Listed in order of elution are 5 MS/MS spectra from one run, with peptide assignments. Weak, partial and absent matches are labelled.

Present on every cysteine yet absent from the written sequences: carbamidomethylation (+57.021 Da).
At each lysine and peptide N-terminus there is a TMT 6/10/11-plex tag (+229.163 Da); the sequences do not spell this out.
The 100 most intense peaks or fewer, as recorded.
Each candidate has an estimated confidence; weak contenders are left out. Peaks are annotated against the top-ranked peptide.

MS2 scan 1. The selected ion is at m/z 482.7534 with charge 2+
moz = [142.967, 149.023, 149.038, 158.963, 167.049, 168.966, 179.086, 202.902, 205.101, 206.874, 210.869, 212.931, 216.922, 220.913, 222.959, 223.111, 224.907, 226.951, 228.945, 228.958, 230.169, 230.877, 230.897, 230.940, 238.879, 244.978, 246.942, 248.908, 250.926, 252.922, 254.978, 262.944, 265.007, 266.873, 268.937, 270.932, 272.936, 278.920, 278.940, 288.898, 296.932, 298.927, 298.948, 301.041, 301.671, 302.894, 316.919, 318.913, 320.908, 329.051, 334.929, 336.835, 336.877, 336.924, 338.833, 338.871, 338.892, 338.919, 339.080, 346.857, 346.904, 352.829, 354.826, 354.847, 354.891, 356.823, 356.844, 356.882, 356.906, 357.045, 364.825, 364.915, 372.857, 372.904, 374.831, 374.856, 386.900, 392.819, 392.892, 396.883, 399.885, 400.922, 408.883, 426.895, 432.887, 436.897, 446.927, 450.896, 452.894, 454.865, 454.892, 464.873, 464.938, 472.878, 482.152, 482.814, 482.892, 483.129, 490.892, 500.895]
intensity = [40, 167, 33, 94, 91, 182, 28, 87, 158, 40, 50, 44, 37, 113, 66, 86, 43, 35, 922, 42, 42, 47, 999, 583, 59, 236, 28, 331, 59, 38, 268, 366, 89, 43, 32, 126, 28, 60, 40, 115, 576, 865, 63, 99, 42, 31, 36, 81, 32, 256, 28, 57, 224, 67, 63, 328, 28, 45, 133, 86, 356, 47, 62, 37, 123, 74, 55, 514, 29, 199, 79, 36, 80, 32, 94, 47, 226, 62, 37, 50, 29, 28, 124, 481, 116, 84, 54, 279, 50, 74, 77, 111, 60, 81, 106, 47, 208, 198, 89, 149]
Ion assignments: none made
Best hit: none found

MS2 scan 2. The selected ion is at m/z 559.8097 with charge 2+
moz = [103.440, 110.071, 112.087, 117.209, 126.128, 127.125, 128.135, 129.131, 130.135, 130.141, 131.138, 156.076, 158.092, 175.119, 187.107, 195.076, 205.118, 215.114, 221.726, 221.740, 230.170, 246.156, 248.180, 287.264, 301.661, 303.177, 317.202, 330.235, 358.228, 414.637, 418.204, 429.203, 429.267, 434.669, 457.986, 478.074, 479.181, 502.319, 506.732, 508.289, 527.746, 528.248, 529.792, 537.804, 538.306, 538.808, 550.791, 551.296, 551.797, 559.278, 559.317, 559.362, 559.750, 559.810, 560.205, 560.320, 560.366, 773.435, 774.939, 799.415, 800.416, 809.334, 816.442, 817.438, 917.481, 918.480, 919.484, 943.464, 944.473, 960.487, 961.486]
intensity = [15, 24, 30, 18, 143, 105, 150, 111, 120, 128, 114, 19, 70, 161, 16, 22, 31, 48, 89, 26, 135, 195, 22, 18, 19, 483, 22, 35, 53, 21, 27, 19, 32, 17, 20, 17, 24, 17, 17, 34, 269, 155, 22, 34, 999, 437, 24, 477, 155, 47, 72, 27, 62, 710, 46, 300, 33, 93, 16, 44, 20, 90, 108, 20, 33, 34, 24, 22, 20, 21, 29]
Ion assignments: none made
Best hit: unassigned

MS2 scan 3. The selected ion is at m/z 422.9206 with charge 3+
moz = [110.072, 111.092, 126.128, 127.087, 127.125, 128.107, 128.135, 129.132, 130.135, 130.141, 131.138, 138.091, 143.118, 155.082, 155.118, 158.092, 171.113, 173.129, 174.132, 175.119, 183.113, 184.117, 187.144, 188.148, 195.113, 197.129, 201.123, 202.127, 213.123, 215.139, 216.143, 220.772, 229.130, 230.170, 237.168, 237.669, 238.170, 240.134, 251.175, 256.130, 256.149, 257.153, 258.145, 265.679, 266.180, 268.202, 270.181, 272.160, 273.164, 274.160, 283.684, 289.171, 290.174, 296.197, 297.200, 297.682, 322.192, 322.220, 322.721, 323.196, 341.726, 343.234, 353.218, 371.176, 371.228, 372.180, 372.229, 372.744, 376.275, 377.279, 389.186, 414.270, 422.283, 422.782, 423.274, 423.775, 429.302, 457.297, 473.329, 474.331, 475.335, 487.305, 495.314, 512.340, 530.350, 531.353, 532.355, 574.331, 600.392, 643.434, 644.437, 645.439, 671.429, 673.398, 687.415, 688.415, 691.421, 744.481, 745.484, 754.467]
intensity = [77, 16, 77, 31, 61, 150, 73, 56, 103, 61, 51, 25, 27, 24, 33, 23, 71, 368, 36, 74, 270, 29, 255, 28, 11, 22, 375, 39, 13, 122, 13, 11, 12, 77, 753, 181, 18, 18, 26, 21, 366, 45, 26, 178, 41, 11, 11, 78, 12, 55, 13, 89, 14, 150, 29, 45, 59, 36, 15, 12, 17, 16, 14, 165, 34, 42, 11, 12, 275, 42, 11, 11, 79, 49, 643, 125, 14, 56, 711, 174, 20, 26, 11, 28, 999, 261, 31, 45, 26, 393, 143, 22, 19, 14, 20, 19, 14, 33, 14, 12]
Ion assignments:
m/z 175.119: y(1)
m/z 574.331: y(5)
m/z 673.398: y(6)
m/z 457.297: b(3)
m/z 297.682: b(4)++
m/z 158.092: y(1)-NH3
m/z 429.302: a(3)
m/z 110.072: Imm-H
m/z 230.170: whole tag
m/z 126.128: reporter ion
m/z 127.125: reporter ion
m/z 128.135: reporter ion
m/z 129.132: reporter ion
m/z 130.135: reporter ion
m/z 130.141: reporter ion
m/z 131.138: reporter ion
Best hit: GGIHVSAIQR
Probability correct: 0.45
Other contenders: other [0.55]

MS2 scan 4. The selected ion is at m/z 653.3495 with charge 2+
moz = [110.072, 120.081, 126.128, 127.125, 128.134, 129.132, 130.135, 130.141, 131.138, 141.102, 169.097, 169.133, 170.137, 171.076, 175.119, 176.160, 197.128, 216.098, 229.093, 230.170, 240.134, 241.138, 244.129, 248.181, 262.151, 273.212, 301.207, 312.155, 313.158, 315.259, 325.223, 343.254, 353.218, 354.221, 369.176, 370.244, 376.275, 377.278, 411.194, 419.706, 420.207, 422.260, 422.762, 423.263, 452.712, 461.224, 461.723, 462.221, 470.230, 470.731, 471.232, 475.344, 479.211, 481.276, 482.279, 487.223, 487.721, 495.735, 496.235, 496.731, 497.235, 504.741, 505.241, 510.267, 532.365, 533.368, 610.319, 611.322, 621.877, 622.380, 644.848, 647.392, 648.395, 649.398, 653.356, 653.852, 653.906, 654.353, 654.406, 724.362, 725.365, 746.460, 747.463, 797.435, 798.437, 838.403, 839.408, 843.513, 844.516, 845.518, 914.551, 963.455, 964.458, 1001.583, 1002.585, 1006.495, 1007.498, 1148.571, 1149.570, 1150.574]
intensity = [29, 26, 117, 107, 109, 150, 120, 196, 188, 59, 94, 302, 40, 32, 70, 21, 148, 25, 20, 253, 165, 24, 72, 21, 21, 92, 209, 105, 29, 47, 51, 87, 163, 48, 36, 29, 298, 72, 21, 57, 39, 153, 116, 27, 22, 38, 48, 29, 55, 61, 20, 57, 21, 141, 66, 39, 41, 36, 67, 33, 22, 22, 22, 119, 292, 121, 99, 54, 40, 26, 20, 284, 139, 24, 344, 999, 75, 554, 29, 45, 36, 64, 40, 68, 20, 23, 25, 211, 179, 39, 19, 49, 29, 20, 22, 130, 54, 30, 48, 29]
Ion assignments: none made
Best hit: unidentified

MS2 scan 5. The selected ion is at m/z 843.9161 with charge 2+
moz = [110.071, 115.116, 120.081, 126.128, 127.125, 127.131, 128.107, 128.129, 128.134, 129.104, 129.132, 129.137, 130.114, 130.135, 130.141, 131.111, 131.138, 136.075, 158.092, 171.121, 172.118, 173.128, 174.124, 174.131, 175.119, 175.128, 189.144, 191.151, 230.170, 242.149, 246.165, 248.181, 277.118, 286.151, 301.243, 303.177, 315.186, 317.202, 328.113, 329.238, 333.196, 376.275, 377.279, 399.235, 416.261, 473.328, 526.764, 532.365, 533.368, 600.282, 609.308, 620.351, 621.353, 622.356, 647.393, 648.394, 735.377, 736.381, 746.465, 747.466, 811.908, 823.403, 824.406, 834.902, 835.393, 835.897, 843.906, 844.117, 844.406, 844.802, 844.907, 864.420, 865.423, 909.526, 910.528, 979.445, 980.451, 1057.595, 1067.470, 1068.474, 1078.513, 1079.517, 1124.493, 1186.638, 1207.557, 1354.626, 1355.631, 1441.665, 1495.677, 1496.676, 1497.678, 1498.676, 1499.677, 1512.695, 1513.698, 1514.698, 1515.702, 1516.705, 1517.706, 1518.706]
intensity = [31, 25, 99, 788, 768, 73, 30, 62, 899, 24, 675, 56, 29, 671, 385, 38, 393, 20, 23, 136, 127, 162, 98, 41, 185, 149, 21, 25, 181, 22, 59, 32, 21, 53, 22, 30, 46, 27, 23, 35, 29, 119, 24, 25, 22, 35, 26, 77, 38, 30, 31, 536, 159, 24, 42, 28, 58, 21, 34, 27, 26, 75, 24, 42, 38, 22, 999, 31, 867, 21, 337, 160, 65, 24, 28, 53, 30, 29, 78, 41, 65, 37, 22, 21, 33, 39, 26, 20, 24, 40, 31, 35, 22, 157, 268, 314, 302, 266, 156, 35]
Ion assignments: none made
Best hit: no reliable match

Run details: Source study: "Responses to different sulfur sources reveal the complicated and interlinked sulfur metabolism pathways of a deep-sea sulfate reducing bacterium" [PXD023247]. Sampled organism(s): Oceanidesulfovibrio marinus. Sample conditions: run type: fraction series; strain: CS1; material: cells. The digestion used trypsin. Fragmentation: HCD; instrument: Q Exactive Plus.